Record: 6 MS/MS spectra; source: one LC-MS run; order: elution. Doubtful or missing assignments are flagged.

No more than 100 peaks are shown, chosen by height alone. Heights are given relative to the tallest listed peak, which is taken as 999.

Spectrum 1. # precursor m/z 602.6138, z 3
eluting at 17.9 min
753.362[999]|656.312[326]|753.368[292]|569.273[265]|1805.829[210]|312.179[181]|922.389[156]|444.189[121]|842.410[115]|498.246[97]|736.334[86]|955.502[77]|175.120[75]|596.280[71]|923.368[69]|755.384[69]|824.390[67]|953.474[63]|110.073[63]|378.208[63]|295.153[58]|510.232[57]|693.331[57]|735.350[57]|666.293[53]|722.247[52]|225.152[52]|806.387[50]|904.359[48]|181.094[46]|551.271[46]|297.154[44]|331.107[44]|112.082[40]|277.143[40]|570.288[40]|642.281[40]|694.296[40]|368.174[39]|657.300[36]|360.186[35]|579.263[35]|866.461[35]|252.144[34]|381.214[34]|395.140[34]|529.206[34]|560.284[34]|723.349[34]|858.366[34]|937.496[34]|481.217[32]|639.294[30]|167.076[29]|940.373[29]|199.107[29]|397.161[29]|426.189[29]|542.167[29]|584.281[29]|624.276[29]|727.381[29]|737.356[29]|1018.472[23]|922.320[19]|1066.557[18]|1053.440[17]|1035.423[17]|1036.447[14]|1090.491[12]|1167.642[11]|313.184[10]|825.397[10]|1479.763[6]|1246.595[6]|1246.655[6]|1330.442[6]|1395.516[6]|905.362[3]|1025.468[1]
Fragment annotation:
175.120: y1
312.179: y2
498.246: y4
569.273: y5
656.312: y6
753.362: y7
866.461: y8
953.474: y9
1066.557: y10
395.140: b3
542.167: b4
940.373: b8
295.153: y2-NH3
481.217: y4-NH3
551.271: y5-H2O
639.294: y6-NH3
735.350: y7-H2O
736.334: y7-NH3
368.174: y7-H2O 2+
1246.655: y12-H2O
297.154: b3-H3PO4
444.189: b4-H3PO4
642.281: b6-H3PO4
722.247: b6-H2O
755.384: b7-H3PO4
842.410: b8-H3PO4
922.389: b8-H2O
923.368: b8-NH3
955.502: b9-H3PO4
1036.447: b9-NH3
1805.829: precursor
199.107: int PT
110.073: Imm-H
313.184: y2 13C
Call: LNS(+79.97)M(+15.99)PTLSIPSAGEHR (confident)
Theoretical neutral mass: 1804.8179 Da
Residues whose order the peaks leave open: L1-S3, P5-T6, G13-E14

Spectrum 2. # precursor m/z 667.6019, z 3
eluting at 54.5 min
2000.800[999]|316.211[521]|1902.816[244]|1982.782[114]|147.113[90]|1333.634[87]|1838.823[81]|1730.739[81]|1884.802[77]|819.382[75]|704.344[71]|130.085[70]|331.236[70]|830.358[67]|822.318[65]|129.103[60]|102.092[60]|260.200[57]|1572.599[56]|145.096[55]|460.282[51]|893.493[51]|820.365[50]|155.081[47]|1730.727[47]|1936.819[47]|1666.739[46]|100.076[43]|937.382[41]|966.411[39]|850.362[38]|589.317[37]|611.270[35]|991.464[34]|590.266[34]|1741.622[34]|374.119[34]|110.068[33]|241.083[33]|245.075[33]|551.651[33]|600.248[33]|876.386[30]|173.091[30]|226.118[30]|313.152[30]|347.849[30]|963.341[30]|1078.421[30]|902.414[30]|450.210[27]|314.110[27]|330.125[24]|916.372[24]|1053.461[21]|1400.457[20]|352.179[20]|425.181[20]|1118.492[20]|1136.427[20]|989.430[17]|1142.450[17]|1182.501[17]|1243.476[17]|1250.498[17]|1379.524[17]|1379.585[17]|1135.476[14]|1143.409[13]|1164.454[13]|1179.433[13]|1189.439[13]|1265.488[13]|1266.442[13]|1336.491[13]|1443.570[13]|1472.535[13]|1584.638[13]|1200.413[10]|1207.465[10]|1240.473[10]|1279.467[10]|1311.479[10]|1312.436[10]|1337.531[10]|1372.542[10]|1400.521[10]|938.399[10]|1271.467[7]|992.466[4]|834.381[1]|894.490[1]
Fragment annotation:
147.113: y1
260.200: y2
331.236: y3
460.282: y4
589.317: y5
704.344: y6
819.382: y7
966.411: y8
1053.461: y9
1182.501: y10
173.091: b2
1741.622: b15
129.103: y1-H2O
130.085: y1-NH3
902.414: y8-CH4SO
1118.492: y10-CH4SO
1164.454: y10-H2O
830.358: y14-H3PO4 2+
1730.727: y15-H3PO4
155.081: b2-H2O
226.118: b3-H2O
313.152: b4-H3PO4
450.210: b5-H3PO4
1279.467: b11-H2O
600.248: b11-H3PO4 2+
1443.570: b13-H3PO4
1572.599: b14-H3PO4
822.318: b15-H3PO4 2+
145.096: a2
2000.800: precursor
Call: ATAS(+79.97)HRDESM(+15.99)DDEEALK (probable)
Theoretical neutral mass: 1999.7830 Da
Residues whose order the peaks leave open: A1-T2, A3-D7

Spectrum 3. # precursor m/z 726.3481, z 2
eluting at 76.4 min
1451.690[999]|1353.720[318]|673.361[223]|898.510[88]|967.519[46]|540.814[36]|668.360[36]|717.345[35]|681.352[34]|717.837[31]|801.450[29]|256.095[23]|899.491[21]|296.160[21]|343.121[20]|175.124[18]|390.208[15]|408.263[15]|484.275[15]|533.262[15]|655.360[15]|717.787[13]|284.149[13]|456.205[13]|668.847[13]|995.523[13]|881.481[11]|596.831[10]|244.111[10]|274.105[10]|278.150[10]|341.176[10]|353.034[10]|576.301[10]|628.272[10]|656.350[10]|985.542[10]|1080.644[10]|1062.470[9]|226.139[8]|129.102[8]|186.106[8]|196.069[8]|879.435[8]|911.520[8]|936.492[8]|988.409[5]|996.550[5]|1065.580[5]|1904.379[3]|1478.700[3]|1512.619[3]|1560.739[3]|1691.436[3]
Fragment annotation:
390.208: y3
576.301: y5
673.361: y6
801.450: y7
898.510: y8
533.262: y9 2+
274.105: b3
1062.470: b10
655.360: y6-H2O
881.481: y8-NH3
967.519: y9-H3PO4
484.275: y9-H3PO4 2+
540.814: y10-H3PO4 2+
256.095: b3-H2O
456.205: b5-H3PO4
681.352: b7-H3PO4
341.176: b7-H3PO4 2+
717.345: precursor-H2O 2+
717.837: precursor-NH3 2+
1451.690: precursor
Call: GSELS(+79.97)PKPSVTNR (confident)
Theoretical neutral mass: 1450.6817 Da
Residues whose order the peaks leave open: G1-E3, S9-V10, T11-R13

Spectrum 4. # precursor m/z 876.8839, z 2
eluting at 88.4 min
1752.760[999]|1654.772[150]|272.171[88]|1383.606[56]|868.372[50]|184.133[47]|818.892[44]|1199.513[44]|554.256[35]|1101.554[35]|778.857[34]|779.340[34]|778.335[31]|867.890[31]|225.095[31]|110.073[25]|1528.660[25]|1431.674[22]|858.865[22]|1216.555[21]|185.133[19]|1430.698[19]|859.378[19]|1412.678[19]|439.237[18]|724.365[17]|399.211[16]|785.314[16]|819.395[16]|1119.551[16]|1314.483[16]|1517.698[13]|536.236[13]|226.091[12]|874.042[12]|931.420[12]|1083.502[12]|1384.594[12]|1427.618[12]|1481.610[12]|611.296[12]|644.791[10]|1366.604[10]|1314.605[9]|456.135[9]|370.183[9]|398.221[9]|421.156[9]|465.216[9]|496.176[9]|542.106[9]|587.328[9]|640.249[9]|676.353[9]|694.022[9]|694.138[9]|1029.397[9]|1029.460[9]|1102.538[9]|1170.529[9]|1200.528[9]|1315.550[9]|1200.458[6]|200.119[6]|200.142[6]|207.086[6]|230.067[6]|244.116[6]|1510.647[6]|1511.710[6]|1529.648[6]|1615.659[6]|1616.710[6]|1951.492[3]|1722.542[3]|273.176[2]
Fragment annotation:
272.171: y2
1029.397: y10
1199.513: y12
1427.618: y14
1528.660: y15
225.095: b2
439.237: b4
554.256: b5
724.365: b7
1170.529: b12
1314.605: b14
1481.610: b15
421.156: y3-H2O
398.221: y4-H3PO4
931.420: y10-H3PO4
1216.555: y13-H3PO4
1430.698: y15-H3PO4
1510.647: y15-H2O
1517.698: y16-H3PO4
207.086: b2-H2O
536.236: b5-H2O
1383.606: b15-H3PO4
867.890: precursor-H2O 2+
868.372: precursor-NH3 2+
1752.760: precursor
110.073: Imm-H
273.176: y2 13C
Call: HSTLDGLSNSSASGS(+79.97)PR (possible) or HSTLDGLSNSSAS(+79.97)GSPR (unlikely) or HSTLDGLS(+79.97)NSSASGSPR (unlikely) or HSTLDGLSNSS(+79.97)ASGSPR (unlikely)
The peaks do not settle the modification site.

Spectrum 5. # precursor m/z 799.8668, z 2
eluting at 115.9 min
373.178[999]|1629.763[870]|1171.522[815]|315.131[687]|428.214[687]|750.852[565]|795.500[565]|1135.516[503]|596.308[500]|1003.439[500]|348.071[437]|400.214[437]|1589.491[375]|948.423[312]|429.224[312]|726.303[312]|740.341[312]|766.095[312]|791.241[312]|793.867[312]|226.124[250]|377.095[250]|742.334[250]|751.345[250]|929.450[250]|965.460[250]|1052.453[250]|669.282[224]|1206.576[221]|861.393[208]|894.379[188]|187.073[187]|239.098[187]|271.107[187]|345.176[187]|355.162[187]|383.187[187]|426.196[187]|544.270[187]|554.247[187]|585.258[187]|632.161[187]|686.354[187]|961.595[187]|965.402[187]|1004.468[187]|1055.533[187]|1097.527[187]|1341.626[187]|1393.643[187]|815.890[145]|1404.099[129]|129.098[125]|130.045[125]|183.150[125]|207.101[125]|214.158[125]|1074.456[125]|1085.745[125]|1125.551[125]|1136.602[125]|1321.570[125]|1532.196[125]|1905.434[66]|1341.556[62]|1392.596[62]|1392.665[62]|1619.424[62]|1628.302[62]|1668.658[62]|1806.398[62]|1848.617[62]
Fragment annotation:
207.101: y2
1003.439: y10
1074.456: y11
1171.522: y12
1341.626: y14
187.073: b2
315.131: b4
428.214: b5
596.308: b7
1135.516: b12
1206.576: b13
1392.665: b15
1004.468: b11-NH3
355.162: int PQE
426.196: int APQE
Call: DAAGLPAPQEANADAST (confident)
Theoretical neutral mass: 1597.7220 Da
Residues whose order the peaks leave open: D1-A2, P8-N12, D14-A15, S16-T17

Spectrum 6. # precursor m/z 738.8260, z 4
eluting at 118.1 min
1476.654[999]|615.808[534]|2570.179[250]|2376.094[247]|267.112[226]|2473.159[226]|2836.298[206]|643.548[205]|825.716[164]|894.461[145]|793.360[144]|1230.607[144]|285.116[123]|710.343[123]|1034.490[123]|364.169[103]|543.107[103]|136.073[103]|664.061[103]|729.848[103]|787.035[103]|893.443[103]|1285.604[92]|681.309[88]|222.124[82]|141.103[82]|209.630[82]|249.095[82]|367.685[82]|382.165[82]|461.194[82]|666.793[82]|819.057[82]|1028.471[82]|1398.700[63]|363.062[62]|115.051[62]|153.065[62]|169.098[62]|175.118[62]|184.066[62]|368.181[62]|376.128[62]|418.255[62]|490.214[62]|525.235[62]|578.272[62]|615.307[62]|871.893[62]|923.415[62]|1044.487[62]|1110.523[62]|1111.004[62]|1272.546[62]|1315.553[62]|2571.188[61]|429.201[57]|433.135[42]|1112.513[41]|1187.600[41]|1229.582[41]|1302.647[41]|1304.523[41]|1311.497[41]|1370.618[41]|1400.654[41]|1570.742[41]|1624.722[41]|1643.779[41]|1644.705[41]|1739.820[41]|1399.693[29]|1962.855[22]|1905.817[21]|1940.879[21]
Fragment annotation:
175.118: y1
418.255: y3
209.630: y3 2+
367.685: y6 2+
666.793: y12 2+
2376.094: y21
2473.159: y22
2570.179: y23
1285.604: y23 2+
115.051: b2
1315.553: y12-NH3
1370.618: y25-H3PO4 2+
285.116: b4-H3PO4
382.165: b5-H3PO4
1476.654: precursor 2+
376.128: int T(+79.97)PP
429.201: int EEAV
136.073: Imm-Y
2571.188: y23 13C
Call: GGST(+79.97)PPPAYEEAVQRPAADEDSNDSRR (possible) or GGS(+79.97)TPPPAYEEAVQRPAADEDSNDSRR (unlikely)
The peaks do not settle the modification site.

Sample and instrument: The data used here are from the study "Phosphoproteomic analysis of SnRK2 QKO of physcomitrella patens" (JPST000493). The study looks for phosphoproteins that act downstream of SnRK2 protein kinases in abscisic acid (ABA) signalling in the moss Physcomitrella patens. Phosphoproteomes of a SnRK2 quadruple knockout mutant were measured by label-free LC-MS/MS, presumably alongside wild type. Phosphopeptide analysis by LC-MS/MS on a TripleTOF 5600; identification with Mascot and label-free quantification with Skyline. Sample conditions: organism: Physcomitrella patens. The digest was prepared with trypsin. The instrument was TripleTOF 5600.